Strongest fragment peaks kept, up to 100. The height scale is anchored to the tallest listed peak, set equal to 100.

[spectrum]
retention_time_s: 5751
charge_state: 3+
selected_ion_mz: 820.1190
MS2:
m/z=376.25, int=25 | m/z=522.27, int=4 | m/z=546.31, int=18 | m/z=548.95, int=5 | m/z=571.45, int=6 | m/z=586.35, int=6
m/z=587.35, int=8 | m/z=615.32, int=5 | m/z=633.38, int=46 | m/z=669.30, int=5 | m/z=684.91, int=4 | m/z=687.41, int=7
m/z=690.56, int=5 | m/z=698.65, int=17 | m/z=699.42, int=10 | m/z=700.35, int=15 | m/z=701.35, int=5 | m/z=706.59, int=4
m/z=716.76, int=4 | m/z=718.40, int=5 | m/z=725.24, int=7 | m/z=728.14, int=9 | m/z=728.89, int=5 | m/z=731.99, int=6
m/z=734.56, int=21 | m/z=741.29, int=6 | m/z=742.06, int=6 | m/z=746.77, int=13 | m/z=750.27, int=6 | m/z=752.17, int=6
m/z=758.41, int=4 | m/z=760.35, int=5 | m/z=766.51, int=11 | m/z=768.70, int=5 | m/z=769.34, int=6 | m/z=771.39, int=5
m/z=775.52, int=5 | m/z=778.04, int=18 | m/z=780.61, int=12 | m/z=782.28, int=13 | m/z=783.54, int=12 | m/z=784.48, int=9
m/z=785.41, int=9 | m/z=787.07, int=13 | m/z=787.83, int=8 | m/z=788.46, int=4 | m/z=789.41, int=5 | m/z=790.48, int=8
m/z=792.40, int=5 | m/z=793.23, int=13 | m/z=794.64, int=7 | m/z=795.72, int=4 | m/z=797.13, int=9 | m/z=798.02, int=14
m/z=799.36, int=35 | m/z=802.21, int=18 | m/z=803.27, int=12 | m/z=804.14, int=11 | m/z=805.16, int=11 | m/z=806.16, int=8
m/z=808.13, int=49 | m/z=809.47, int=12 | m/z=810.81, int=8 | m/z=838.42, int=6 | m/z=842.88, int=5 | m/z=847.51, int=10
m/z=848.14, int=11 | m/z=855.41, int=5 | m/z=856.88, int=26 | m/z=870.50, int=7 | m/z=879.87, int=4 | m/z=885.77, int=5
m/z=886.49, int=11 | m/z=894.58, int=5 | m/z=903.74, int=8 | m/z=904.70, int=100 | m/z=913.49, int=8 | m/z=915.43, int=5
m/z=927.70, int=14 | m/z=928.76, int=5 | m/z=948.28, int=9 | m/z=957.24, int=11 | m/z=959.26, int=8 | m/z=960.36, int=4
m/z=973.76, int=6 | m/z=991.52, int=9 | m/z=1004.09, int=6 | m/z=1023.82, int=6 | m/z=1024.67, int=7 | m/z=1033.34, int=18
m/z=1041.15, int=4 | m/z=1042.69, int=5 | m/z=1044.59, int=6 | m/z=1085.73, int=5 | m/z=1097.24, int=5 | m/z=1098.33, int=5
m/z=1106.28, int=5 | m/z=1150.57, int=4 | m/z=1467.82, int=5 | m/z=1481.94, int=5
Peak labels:
- y1, 376.25
- y2, 546.31
- b3, 571.45
- y3, 633.38
- b12++, 698.65
- b4, 700.35
- b4 iso1, 701.35
- b13++, 734.56
- y13++, 766.51
- b14++, 778.04
- y5, 847.51
- b16-H2O++, 848.14
- b16++, 856.88
- b6, 870.50
- y6-H2O, 886.49
- y6, 904.70
- b17++, 913.49
- b7, 927.70
- b7 iso1, 928.76
- b18++, 957.24
- y7, 991.52
- b8, 1024.67
- y8-H2O, 1044.59
- b13, 1467.82
ID: (tmt)-DILELGGPEGDAASGTISK(ac)K(tmt) (firm)
Modifications: a TMT 6/10/11-plex tag on the N-terminus, acetylation on K19 and a TMT 6/10/11-plex tag on K20
Formula: C101[13C]8H182N24[15N]2O37
Precursor mass error: -0.7 ppm
Backbone bonds with an ion: 13 of 19
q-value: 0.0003
Source protein: DNA methyltransferase 1-associated protein 1 (DMAP1, Q9NPF5)
Organism: Homo sapiens
Order taken from the database: D1-L3, L5-G6, E9-A12

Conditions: Biological source: Homo sapiens. The sample: material: cells; health: high grade serous ovarian cancer; extract: acetyl-lysine peptide enrichment (acetylome); multiplexed conditions: cell line pairs (platinum-sensitive and resistant), carboplatin 8 h, 24 h or vehicle, plus bridge channel. Enzymatic digestion was performed using trypsin. These are CID spectra acquired on Orbitrap Fusion. Expect fragment mass errors of up to 0.5 m/z.